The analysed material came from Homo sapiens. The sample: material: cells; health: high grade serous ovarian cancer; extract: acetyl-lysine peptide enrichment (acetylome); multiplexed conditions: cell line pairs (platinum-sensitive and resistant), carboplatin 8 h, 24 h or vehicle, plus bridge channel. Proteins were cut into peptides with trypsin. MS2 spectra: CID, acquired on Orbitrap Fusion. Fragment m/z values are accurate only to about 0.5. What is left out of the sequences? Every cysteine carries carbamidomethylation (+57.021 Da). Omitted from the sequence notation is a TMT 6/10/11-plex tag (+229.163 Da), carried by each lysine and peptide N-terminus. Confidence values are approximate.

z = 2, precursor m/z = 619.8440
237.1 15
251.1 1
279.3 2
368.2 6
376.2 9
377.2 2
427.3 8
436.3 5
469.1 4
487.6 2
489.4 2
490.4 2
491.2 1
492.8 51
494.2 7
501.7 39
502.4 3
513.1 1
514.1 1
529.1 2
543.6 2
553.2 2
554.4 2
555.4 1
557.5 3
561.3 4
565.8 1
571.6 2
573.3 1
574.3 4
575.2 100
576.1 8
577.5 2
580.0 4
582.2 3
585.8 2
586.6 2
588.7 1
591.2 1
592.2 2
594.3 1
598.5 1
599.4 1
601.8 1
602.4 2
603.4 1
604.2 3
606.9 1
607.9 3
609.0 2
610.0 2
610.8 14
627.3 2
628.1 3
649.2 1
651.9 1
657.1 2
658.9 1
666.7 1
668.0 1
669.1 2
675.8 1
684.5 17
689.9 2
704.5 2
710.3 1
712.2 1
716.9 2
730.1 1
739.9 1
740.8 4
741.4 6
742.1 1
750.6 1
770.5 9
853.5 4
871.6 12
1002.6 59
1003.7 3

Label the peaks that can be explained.
1002.6 b6
237.1 y2
610.8 p-H2O^2
871.6 b5
770.5 b4
368.2 y3
853.5 b5-H2O
469.1 y4
582.2 y5
1003.7 b6 isotope

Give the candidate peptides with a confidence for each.
  WLQLTMFA, 0.99

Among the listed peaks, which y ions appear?
y2, y3, y4 and y5.